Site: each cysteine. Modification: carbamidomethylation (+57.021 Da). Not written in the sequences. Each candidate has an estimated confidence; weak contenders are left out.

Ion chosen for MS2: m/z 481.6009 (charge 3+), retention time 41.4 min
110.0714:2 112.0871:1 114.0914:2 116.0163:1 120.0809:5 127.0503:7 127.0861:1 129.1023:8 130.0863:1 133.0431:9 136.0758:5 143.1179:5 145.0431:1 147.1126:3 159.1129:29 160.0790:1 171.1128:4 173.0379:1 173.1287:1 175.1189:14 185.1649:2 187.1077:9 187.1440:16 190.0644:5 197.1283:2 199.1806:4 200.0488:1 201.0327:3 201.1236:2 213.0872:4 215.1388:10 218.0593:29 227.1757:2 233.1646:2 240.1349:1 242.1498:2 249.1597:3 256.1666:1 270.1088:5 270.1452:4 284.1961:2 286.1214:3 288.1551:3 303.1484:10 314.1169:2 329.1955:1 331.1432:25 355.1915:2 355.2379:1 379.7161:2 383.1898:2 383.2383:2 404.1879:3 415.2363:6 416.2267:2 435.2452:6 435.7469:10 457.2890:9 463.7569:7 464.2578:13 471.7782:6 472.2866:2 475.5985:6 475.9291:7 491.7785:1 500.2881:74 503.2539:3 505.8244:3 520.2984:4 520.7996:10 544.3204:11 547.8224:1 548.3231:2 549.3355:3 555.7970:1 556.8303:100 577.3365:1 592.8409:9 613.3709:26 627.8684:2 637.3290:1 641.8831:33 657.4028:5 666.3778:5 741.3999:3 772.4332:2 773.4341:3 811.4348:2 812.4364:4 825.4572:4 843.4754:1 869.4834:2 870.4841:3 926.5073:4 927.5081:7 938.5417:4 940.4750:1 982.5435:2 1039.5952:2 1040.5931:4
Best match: CGILGLAVRVGGDR, very strong
Mass error: -1.0 ppm; Matched intensity: 58%; Measured neutral mass: 1441.781 Da; Order taken from the database: V8-R9
What each peak is:
  556.8303 y11(2+)
  500.2881 y10(2+)
  641.8831 y13(2+)
  218.0593 b2
  613.3709 y12(2+)
  331.1432 b3
  175.1189 y1
  303.1484 a3
  133.0431 a1
  475.9291 parent-NH3(3+)
  471.7782 y9(2+)
  475.5985 parent-H2O(3+)
  415.2363 y8(2+)
  143.1179 GI-CO internal
  190.0644 a2
  199.1806 IL-CO internal
  171.1128 GI internal
  812.4364 y8-NH3
  503.2539 y5
  741.3999 y7-NH3
  404.1879 y4
  548.3231 y11-NH3(2+)
  242.1498 GLA internal
  284.1961 GIL internal
  982.5435 y10-NH3
  227.1757 IL internal
  379.7161 y7(2+)
  1039.5952 b10
  577.3365 b12(2+)
  491.7785 y10-NH3(2+)
  200.0488 b2-H2O
  112.0871 imm. R-NH3
  547.8224 y11-H2O(2+)

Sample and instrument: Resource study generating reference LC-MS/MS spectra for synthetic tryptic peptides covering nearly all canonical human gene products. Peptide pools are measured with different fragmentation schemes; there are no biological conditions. The fragmentation method was HCD. The peptides are synthetic standards.